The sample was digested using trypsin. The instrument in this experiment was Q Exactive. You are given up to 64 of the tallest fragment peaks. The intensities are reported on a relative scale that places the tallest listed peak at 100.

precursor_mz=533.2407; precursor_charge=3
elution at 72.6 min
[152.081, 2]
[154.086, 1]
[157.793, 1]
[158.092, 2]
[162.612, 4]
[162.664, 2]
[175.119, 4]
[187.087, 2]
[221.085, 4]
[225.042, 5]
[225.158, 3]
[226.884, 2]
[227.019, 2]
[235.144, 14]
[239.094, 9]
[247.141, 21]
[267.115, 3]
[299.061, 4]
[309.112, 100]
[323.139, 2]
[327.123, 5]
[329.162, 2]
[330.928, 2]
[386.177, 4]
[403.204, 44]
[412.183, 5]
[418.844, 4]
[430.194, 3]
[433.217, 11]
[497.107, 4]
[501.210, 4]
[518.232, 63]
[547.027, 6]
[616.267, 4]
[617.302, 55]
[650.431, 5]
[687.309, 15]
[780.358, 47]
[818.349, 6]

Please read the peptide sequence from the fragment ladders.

The precursor, m/z 533.2407 with charge state 3+, has neutral mass 1596.700 Da.

Here is the y series, read from the C-terminus and starting from water plus a proton (19.018):
y1 175.119: +156.101 = R
y3 403.204: +228.085 = a gap, perhaps M + P, or N + N
y4 518.232: +115.028 = D
y5 617.302: +99.070 = V
y6 780.358: +163.056 = Y
From: last y ion; to: whole peptide (MH+); difference: 817.35 = a stretch that the mass alone does not identify

For the b series, read from the N-terminus and start from a proton (1.007):
b 430.194: +429.187 = a stretch that the mass alone does not identify
b 616.267: +186.073 = W
b 687.309: +71.042 = A
b 818.349: +131.040 = M

Putting the steps together: [429.187]WAMYVD[228.085]R. This is not a full sequence.

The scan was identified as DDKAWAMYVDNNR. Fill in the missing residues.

The gap of 429.187 is DDKA, calculated 429.186.
The gap of 228.085 is NN, calculated 228.086.
Total: 1596.699 Da calculated, 1596.700 Da from the precursor.

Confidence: 99%
Assigned peaks: y1 175.119, y3 403.204, y4 518.232, y5 617.302, y6 780.358, b4 430.194, b5 616.267, b6 687.309, b7 818.349, y1-NH3 158.092, y3-NH3 386.177, y4-NH3 501.210, b4-H2O 412.183, AWA internal 329.162